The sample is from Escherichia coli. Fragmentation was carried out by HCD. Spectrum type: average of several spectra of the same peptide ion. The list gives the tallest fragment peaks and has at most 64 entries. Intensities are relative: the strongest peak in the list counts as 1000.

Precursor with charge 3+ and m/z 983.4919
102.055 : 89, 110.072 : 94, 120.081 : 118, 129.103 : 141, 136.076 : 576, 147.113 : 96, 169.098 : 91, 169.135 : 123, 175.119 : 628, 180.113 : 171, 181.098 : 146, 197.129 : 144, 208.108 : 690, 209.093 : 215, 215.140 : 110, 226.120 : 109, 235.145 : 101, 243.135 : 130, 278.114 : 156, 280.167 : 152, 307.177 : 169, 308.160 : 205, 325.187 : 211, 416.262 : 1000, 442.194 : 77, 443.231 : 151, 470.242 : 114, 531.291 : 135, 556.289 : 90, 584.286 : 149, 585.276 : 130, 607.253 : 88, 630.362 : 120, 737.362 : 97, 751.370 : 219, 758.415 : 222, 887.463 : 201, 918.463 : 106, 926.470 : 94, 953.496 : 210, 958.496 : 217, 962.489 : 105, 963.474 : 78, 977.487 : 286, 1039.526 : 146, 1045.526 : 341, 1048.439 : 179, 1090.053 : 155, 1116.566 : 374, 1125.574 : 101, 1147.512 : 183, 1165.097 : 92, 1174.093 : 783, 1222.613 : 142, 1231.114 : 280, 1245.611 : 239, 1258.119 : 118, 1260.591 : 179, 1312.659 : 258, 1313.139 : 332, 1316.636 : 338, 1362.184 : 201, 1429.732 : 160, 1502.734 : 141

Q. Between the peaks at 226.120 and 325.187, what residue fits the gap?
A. The match is valine (V): gap 99.067, residue mass 99.068.

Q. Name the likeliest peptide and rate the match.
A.
#1 QPVYNPATGDVLLEIAEASAEQVDAAVR, carrying a sodium ion in place of a proton (+21.982 Da) at an undetermined site | very high

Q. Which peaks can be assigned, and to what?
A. 102.06 imm. E, 136.08 imm. Y, 169.10 internal-PA, 169.14 internal-PV-CO, 175.12 y1, 197.13 internal-PV, 208.11 b2-H2O, 209.09 b2-NH3, 226.12 b2, 278.11 internal-YN, 307.18 b3-H2O, 308.16 b3-NH3, 325.19 b3, 416.26 y4, 442.19 internal-PATGD, 470.24 b4-H2O, 531.29 y5, 584.29 b5-H2O, 585.28 b5-NH3, 630.36 y6, 758.42 y7, 887.46 y8, 953.50 y18(2+), 958.50 y9, 977.49 precursor-H2O(3+), 1039.53 y20(2+), 1045.53 y10, 1090.05 y21(2+), 1116.57 y11, 1125.57 y22(2+), 1165.10 y23-H2O(2+), 1174.09 y23(2+), 1222.61 y24-NH3(2+), 1231.11 y24(2+), 1245.61 y12, 1312.66 y25(2+), 1313.14 y25(2+) M+1, 1316.64 y13, 1362.18 y26(2+), 1429.73 y14, 1502.73 b14-NH3

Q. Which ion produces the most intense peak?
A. m/z 416.262, ion y4, the last 4 residues (AAVR), charge 1+.